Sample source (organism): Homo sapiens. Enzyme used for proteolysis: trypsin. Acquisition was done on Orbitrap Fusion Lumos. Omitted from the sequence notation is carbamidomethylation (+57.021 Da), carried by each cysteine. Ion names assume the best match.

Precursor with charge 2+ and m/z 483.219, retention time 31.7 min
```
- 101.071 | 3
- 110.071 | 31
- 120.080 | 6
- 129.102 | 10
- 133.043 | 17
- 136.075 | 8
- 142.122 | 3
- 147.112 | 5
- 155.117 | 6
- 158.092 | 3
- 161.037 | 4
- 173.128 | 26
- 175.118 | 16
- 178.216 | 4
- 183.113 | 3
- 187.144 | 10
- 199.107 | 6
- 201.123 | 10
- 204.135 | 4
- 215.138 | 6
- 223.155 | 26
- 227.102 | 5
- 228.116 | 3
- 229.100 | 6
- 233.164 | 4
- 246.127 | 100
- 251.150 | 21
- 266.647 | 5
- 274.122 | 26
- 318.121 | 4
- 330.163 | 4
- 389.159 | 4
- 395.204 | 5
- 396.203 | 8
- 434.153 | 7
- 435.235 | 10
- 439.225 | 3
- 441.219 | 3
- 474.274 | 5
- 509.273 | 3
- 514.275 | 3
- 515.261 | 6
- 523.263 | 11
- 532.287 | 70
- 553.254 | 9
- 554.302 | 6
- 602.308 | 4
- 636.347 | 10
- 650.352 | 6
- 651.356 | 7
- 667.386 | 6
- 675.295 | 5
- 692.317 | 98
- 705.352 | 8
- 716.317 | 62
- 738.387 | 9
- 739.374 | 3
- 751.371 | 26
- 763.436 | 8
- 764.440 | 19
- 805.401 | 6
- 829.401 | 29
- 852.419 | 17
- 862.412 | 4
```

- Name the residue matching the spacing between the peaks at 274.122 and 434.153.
  Spacing 160.031 -> cysteine (C) with carbamidomethylation, residue mass 160.031.

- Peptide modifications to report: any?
  Negative.

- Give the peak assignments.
  246.127 -> a2 | 692.317 -> y5 | 532.287 -> y4 | 274.122 -> b2 | 133.043 -> a1 | 175.118 -> y1 | 435.235 -> y3 | 136.075 -> imm. Y | 434.153 -> b3 | 805.401 -> y6 | 515.261 -> y4-NH3 | 266.647 -> y4++ | 675.295 -> y5-NH3 | 514.275 -> y4-H2O | 158.092 -> y1-NH3

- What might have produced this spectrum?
  1. CICPPYR [very high, 99%]